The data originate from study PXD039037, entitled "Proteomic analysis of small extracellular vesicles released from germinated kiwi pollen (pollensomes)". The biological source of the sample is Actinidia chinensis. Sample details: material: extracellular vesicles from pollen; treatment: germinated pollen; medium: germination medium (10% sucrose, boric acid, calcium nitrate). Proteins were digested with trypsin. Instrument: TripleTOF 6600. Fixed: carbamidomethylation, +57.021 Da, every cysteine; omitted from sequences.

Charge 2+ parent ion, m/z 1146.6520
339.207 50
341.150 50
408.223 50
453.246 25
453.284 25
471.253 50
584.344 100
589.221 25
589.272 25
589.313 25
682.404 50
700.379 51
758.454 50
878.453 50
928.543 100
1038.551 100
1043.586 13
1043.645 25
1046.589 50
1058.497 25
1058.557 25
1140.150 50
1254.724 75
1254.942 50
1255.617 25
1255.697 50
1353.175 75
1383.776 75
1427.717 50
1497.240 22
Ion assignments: 758.45 (y7) | 928.54 (y9) | 1254.72 (y12) | 1383.78 (y13) | 1046.59 (y20^2) | 471.25 (b5) | 584.34 (b6) | 1038.55 (b10) | 453.25 (b5-18)
Assignment: SLGNVIDPLEVINGIALEGLQK
Certainty: 90%
Formula: C102H174N26O33; Monoisotopic mass: 2291.2737 Da; Bonds covered: 7 of 21; Measured neutral mass: 2291.289 Da; Stretches of unproven order: S1-L2, G3-V5, D7-L9, V11-N13, G14-I15, A16-K22